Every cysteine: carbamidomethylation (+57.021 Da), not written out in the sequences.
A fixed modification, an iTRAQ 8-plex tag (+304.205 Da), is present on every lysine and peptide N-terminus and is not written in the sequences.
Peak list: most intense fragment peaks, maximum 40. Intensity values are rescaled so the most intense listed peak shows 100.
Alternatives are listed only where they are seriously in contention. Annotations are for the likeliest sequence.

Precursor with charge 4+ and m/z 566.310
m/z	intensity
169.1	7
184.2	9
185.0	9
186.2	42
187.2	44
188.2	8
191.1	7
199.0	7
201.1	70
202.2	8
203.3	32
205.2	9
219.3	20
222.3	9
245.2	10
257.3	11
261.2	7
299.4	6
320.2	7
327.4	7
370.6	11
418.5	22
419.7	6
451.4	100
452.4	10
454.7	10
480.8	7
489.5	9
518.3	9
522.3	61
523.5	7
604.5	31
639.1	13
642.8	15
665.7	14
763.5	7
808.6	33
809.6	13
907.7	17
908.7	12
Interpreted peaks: 451.4 [y1]; 522.3 [y2]; 418.5 [b1]; 489.5 [b2]; 604.5 [b3]; 808.6 [b5]; 907.7 [b6]; 518.3 [b8²⁺]; 639.1 [b10²⁺]; 452.4 [y1+i]; 523.5 [y2+i]; 809.6 [b5+i]; 908.7 [b6+i]
Peptide: LADFGVAGQLTDTM[Oxidation]AK
Est. probability: 99%
PTMs: oxidation on M14 | Share of listed intensity explained: 46% | Precursor neutral mass: 2261.211 Da | Stretches of unproven order: F4-G5, A7-G8, Q9-L10, T11-M14

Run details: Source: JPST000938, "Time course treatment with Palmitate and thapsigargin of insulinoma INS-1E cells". Sample: Rattus rattus. Sample conditions: material: INS-1E insulinoma cells; strain: INS-1E. Digestion of the proteins employed trypsin. Acquisition: CID on LTQ Orbitrap Velos. MS2 resolution: low (0.5 m/z tolerance).